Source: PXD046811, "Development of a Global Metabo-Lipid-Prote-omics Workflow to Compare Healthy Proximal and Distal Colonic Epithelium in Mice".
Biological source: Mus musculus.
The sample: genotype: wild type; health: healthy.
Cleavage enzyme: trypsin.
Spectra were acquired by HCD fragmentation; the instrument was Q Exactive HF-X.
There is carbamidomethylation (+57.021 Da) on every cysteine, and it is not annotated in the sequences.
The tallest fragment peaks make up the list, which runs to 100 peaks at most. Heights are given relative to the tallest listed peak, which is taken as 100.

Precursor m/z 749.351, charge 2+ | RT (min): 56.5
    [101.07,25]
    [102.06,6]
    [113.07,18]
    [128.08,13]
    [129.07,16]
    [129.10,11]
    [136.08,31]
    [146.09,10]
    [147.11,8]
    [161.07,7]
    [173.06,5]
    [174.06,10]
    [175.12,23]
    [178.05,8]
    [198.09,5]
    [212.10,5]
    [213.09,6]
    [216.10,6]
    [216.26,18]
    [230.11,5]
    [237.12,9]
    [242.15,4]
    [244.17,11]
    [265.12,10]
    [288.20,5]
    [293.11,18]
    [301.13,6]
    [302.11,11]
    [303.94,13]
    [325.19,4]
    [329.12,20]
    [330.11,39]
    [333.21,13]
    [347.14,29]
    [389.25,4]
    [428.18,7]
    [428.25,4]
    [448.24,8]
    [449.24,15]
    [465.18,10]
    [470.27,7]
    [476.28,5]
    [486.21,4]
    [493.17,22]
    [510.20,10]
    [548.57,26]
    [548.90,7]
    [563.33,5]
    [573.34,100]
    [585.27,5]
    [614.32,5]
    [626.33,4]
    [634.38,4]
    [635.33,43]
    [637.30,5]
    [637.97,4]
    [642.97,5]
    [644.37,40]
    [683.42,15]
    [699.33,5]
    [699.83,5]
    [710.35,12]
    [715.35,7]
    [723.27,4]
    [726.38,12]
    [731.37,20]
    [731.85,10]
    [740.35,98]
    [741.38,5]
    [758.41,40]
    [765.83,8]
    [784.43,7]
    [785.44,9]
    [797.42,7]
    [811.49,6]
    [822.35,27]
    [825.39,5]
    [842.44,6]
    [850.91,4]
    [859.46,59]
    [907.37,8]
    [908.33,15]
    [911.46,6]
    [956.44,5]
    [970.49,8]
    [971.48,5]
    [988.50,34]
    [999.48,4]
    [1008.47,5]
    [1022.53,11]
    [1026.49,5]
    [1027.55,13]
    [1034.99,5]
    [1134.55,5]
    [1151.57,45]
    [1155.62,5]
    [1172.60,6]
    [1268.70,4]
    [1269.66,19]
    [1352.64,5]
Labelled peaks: 175.12 y1, 288.20 y2, 389.25 y3, 476.28 y4, 573.34 y5, 644.37 y6, 758.41 y7, 859.46 y8, 988.50 y9, 1151.57 y10, 347.14 b2, 510.20 b3, 741.38 y7-17, 842.44 y8-17, 970.49 y9-18, 971.48 y9-17, 1134.55 y10-17, 329.12 b2-18, 330.11 b2-17, 493.17 b3-17, 723.27 b5-17, 908.33 b7-17, 101.07 a1, 740.35 p-18^2, 198.09 int. TN-18, 216.10 int. TN, 265.12 int. YE-28, 293.11 int. YE, 102.06 imm. E, 136.08 imm. Y
Potential peptides:
1) QW[+31.9898]YETNAPSTIR	probable, 90%
Mods: dioxidation on W2 | Monoisotopic mass: 1496.6896 Da | Share of listed intensity explained: 53% | Backbone bonds with an ion: 10 of 11 | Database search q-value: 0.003 | From protein: Keratin, type I cytoskeletal 20 (Krt20, Q9D312) | Species: Mus musculus | Precursor neutral mass: 1496.687 Da | Order not shown by the fragments: Q1-W2